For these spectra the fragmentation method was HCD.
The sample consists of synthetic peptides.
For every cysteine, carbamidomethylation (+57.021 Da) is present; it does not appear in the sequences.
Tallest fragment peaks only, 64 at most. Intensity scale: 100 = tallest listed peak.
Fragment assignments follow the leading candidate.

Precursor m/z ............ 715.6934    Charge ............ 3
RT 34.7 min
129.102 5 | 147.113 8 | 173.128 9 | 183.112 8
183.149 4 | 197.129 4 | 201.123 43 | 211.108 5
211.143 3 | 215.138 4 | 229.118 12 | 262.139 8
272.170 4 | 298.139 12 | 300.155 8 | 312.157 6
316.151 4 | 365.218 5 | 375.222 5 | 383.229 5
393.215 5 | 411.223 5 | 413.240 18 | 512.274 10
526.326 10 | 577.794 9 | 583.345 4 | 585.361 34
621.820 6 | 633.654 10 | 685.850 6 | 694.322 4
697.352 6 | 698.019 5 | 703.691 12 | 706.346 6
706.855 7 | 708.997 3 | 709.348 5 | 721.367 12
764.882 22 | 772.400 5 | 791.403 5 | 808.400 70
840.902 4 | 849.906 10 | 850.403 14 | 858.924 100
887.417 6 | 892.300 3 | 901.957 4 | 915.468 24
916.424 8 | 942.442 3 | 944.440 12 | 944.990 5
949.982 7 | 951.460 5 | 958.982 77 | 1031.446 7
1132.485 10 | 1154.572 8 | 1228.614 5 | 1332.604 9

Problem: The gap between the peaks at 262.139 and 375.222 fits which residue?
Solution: The gap comes to 113.083. The residue that fits is leucine or isoleucine (L/I), residue mass 113.084.

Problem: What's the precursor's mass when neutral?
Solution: Result 2144.058 Da; calc: (m/z − 1.00728) × 3.

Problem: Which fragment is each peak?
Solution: [(129.102, "y1-18"), (147.113, "y1"), (183.149, "PL-28 internal"), (197.129, "LT-18 internal"), (201.123, "a2"), (211.108, "b2-18"), (211.143, "PL internal"), (215.138, "LT internal"), (229.118, "b2"), (262.139, "y2"), (298.139, "b3-18"), (316.151, "b3"), (375.222, "y3"), (411.223, "b4-18"), (512.274, "b5-18"), (585.361, "y5"), (621.820, "y11(2+)"), (685.850, "y12(2+)"), (721.367, "y13(2+)"), (764.882, "y14(2+)"), (808.400, "y15(2+)"), (850.403, "y16-17(2+)"), (858.924, "y16(2+)"), (915.468, "y17(2+)"), (949.982, "y18-18(2+)"), (958.982, "y18(2+)")]

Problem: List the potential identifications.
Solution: EVSLTSSAQGEAREDPLLDK
Confidence: 99%